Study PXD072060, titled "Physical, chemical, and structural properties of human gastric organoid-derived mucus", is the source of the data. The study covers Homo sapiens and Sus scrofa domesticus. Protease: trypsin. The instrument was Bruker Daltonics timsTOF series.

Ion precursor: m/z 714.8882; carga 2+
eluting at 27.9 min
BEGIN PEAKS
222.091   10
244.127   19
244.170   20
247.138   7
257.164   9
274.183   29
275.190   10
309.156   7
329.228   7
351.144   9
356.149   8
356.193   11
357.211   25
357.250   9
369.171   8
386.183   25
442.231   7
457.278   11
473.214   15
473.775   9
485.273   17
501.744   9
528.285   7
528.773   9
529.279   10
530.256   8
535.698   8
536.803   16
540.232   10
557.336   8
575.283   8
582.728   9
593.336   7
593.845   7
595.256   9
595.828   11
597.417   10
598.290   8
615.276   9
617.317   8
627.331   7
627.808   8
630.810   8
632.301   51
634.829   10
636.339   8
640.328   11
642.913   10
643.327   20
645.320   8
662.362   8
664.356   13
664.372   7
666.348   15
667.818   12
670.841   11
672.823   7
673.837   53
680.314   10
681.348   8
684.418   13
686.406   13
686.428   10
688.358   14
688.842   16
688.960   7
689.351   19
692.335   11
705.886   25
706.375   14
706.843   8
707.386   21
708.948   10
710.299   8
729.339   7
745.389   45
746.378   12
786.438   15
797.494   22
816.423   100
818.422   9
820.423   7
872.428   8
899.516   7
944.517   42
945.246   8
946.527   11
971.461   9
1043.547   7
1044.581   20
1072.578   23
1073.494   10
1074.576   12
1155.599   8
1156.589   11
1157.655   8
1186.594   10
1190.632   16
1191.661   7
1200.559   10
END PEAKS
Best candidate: GSVIQKALGGEDVR 0.90
Mods: none | Theoretical neutral mass: 1427.7732 Da | Error: -8.0 ppm | Matched intensity: 35% | Source protein: Alpha-2-HS-glycoprotein (AHSG, P12763) | Organism: Bos taurus | Measured neutral mass: 1427.762 Da
Identified fragments: b3 244.13, y2-NH3 257.16, y2 274.18, b4 357.21, a5 457.28, b5 485.27, y10-NH3^2+ 528.29, y5 575.28, y11^2+ 593.34, y6-NH3 615.28, y6 632.30, precursor-H2O^2+ 705.89, precursor-NH3^2+ 706.38, y7 745.39, b8 797.49, y8 816.42, y9 944.52, y10 1072.58, b12 1155.60